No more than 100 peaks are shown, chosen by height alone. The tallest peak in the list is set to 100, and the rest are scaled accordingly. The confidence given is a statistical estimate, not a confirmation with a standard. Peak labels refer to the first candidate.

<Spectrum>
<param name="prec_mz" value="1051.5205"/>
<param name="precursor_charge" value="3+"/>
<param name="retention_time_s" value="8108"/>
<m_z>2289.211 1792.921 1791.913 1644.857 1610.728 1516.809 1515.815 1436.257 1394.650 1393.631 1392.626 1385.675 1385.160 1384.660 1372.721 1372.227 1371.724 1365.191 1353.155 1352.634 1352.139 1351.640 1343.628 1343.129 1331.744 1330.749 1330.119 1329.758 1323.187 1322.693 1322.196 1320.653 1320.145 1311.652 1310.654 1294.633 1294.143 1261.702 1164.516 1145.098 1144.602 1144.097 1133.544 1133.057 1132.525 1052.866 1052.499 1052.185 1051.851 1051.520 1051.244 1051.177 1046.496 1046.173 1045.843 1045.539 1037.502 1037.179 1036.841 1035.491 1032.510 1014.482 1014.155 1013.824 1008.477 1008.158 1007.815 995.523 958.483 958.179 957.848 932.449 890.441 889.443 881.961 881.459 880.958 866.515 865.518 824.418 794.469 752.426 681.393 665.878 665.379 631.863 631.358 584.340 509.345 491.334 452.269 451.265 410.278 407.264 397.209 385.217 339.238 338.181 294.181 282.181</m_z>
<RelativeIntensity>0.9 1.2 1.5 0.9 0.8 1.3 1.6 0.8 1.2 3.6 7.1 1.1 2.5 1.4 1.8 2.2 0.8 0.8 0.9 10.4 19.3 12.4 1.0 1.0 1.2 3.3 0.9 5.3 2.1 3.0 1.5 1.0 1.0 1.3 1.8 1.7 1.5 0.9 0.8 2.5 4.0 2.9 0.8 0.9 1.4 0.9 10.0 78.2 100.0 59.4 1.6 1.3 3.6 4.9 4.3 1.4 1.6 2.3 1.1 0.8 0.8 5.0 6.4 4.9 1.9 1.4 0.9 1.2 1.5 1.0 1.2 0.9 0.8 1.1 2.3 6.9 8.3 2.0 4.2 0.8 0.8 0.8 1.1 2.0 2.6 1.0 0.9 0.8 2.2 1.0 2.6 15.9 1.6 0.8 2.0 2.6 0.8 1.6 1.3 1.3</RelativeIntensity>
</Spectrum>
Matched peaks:
385.217  b3
451.265  y3
452.269  y3 M+1
880.958  y14++
881.459  y14++ M+1
881.961  y14++ M+2
889.443  y7
890.441  y7 M+1
932.449  b15++
1035.491  b8
1045.843  p-NH3+++
1046.173  p-NH3+++ M+1
1051.520  p+++
1051.851  p+++ M+1
1052.185  p+++ M+2
1164.516  b9
1294.143  b21++
1320.145  y21++
1320.653  y21++ M+1
1343.129  b22-NH3++
1343.628  b22-NH3++ M+1
1351.640  b22++
1352.139  b22++ M+1
1352.634  b22++ M+2
1384.660  y22++
1385.160  y22++ M+1
1392.626  b11
1393.631  b11 M+1
1610.728  b13
Rank 1: RLDEYTQEEIDAFPRLWTPPEDYRL
Posterior probability: 99%
Modified residues: none
Calculated monoisotopic mass: 3151.5251 Da
Error: +4.6 ppm
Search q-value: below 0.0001
Protein match: Large ribosomal subunit protein uL13m (MRPL13, Q9BYD1)
Protein positions: 154-178

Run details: Species in the dataset: Homo sapiens and Mus musculus. The peptides result from digestion with trypsin. The data come from Q Exactive.